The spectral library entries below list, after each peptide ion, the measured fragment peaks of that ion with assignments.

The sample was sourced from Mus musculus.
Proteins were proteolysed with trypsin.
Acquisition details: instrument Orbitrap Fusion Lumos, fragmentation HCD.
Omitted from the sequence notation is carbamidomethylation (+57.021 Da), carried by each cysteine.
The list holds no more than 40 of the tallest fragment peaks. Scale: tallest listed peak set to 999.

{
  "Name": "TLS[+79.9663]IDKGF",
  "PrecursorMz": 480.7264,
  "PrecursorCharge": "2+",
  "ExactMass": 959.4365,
  "peakList": [[101.071,50],[110.071,54],[120.081,75,"immonium F"],[129.102,214],[142.123,21],[143.118,40],[155.118,41],[166.086,60,"y1+"],[169.133,61],[177.102,21],[178.238,34],[183.112,39],[187.144,999,"a2+"],[197.129,34,"b2-H2O+"],[209.091,21],[215.139,151,"b2+"],[223.108,55,"y2+"],[226.119,92],[244.130,112,"DK internal"],[284.161,82,"b3-H3PO4+"],[298.141,45],[351.204,157,"y3+"],[369.250,24],[381.215,68,"y7-H3PO4++"],[398.244,21],[401.213,63],[408.224,46],[414.226,22],[426.237,90],[431.739,59,"p-H3PO4++"],[466.233,183,"y4+"],[483.258,69],[579.318,59,"y5+"],[589.295,19],[630.328,26],[648.340,329,"y6-H3PO4+"],[676.335,145],[697.386,25,"b7-H3PO4+"],[746.321,116,"y6+"],[761.424,57,"y7-H3PO4+"]]
}
Probability correct: 99%

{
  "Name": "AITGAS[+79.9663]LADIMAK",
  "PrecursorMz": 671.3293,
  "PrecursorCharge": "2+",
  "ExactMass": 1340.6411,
  "peakList": [[120.081,255],[129.102,671,"y1-H2O+"],[130.086,149,"y1-NH3+"],[136.076,223],[147.112,326,"y1+"],[157.133,999,"a2+"],[159.077,194,"TG internal"],[159.091,148],[169.097,116],[175.118,301],[178.241,171],[183.112,158],[183.149,163],[185.092,140],[185.128,417,"b2+"],[187.144,120],[200.139,112,"y2-H2O+"],[218.151,265,"y2+"],[226.119,151],[226.155,178],[254.150,166],[286.179,115,"b3+"],[349.191,217,"y3+"],[451.245,185,"y9-H3PO4++"],[462.274,180,"y4+"],[483.256,116,"b6-H3PO4+"],[530.279,248,"y11-H3PO4++"],[577.300,158,"y5+"],[579.265,163,"y11++"],[648.339,490,"y6+"],[648.852,131],[760.448,182],[761.420,152,"y7+"],[830.442,331,"y8-H3PO4+"],[894.471,110],[901.478,287,"y9-H3PO4+"],[928.414,143,"y8+"],[958.502,508,"y10-H3PO4+"],[1056.482,179,"y10+"],[1059.547,628,"y11-H3PO4+"]]
}
Probability correct: 99%